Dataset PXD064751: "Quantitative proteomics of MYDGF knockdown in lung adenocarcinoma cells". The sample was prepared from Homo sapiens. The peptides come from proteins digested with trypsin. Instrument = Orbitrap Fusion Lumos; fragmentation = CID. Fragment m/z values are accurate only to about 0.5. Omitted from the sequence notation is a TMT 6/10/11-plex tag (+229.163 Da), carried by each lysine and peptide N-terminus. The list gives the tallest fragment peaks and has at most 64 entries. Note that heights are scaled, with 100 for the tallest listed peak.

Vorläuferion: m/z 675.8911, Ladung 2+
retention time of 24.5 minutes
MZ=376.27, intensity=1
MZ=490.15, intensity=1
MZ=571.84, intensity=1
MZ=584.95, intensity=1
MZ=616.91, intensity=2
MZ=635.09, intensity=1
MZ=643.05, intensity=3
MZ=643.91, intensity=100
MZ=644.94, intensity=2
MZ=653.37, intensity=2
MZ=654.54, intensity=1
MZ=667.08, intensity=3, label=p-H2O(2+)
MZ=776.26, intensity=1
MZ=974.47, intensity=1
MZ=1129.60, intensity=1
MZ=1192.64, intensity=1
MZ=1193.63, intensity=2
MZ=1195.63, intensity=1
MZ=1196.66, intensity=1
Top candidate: M(+15.99)LEELNK [90%]
Formula: C53[13C]8H105N11[15N]2O18S; Bond coverage: 0 of 6; Protein match: Death-inducer obliterator 1 (DIDO1, Q9BTC0); Protein positions: 1478-1484; Organism: Homo sapiens; Neutral mass: 1349.768 Da; Stretches of unproven order: M1-K7